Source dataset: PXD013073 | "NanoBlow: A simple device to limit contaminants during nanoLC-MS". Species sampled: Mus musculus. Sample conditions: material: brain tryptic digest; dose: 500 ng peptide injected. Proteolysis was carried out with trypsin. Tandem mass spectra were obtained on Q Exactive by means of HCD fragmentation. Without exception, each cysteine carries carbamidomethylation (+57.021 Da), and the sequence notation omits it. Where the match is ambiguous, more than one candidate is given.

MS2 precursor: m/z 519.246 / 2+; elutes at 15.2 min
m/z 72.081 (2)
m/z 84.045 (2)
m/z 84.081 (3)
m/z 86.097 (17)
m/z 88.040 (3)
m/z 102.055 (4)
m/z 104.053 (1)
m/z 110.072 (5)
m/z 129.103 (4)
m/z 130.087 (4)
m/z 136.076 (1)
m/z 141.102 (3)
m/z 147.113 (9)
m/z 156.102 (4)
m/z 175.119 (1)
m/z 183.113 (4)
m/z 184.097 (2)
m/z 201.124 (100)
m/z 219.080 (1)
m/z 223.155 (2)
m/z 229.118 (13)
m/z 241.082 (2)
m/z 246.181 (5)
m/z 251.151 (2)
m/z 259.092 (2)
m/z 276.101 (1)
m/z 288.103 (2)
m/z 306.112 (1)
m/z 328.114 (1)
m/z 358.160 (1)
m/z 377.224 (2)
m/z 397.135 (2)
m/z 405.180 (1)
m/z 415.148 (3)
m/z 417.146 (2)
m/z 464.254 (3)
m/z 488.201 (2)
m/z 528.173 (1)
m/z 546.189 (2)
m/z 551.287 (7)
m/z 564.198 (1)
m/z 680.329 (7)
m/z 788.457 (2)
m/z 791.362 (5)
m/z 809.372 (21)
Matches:
- DIEESSMVK (0.99)
Formula: C42H72N10O18S
Intensity explained: 85%
Bonds covered: 7 of 8
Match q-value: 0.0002
Protein: Neurofilament medium polypeptide (Nefm, P08553)
Taxon: Mus musculus
Observed mass: 1036.477 Da
Explained peaks: 147.113 y1; 246.181 y2; 377.224 y3; 464.254 y4; 551.287 y5; 680.329 y6; 809.372 y7; 229.118 b2; 358.160 b3; 129.103 y1-H2O; 130.087 y1-NH3; 791.362 y7-H2O; 88.040 a1; 201.124 a2; 219.080 int SM; 241.082 int EE-H2O; 259.092 int EE; 288.103 int SSM-H2O; 306.112 int SSM; 405.180 int SSMV; 72.081 imm. V; 84.045 imm. E-H2O; 84.081 imm. K-NH3; 86.097 imm. L/I; 102.055 imm. E; 104.053 imm. M